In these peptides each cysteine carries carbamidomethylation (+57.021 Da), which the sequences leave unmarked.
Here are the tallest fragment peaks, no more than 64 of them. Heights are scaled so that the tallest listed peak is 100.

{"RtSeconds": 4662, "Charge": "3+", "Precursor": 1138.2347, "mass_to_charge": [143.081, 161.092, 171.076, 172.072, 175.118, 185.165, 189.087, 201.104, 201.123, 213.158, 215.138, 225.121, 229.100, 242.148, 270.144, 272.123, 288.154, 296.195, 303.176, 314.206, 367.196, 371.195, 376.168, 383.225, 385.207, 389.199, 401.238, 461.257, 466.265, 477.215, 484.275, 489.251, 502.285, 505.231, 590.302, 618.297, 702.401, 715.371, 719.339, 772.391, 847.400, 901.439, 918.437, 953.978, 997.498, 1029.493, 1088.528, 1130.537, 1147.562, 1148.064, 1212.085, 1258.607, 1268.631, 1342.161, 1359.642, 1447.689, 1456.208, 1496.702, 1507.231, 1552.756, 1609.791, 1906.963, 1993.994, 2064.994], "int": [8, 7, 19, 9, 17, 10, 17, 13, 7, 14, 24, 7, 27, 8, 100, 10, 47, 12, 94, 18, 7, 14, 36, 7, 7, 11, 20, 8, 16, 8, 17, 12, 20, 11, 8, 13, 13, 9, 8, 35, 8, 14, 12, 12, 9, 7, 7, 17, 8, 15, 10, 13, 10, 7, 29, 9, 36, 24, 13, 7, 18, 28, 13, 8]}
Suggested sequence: STVLTPMFIETQASPSILHTQTQEGPLSDQR (99%)
Theoretical neutral mass: 3411.6980 Da; Explained intensity: 86%; Bonds covered: 22 of 30; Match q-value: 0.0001; Protein: DNA-dependent protein kinase catalytic subunit (Prkdc, P97313); Protein positions: 2595-2625; Species: Mus musculus; Neutral mass: 3411.682 Da; Order taken from the database: S1-T2, P6-M7, T11-A13, P15-I17, P26-L27, S28-D29
Assigned peaks: 175.118 y1 | 303.176 y2 | 505.231 y4 | 715.371 y6 | 772.391 y7 | 901.439 y8 | 1029.493 y9 | 1130.537 y10 | 1258.607 y11 | 1359.642 y12 | 1496.702 y13 | 1609.791 y14 | 1906.963 y17 | 953.978 y17^2+ | 1993.994 y18 | 997.498 y18^2+ | 1147.562 y21^2+ | 1212.085 y22^2+ | 1268.631 y23^2+ | 1342.161 y24^2+ | 1456.208 y26^2+ | 189.087 b2 | 288.154 b3 | 401.238 b4 | 502.285 b5 | 1088.528 y20-NH3^2+ | 1447.689 y26-NH3^2+ | 171.076 b2-H2O | 270.144 b3-H2O | 383.225 b4-H2O | 484.275 b5-H2O | 161.092 a2 | 185.165 internal VL-CO | 201.104 internal PM-CO | 201.123 internal TV | 213.158 internal VL | 215.138 internal LT | 229.100 internal PM | 272.123 internal SPS | 296.195 internal TVL-H2O | 314.206 internal TVL | 376.168 internal PMF | 385.207 internal SPSI | 477.215 internal TPMF | 489.251 internal PMFI | 618.297 internal PMFIE | 719.339 internal PMFIET | 1148.064 y21^2+ isotope

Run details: Sample origin: Mus musculus. Conditions of this sample: material: male germ cells; fraction: fraction 3. Enzyme used for proteolysis: trypsin. MS2 spectra: HCD, acquired on Q Exactive HF.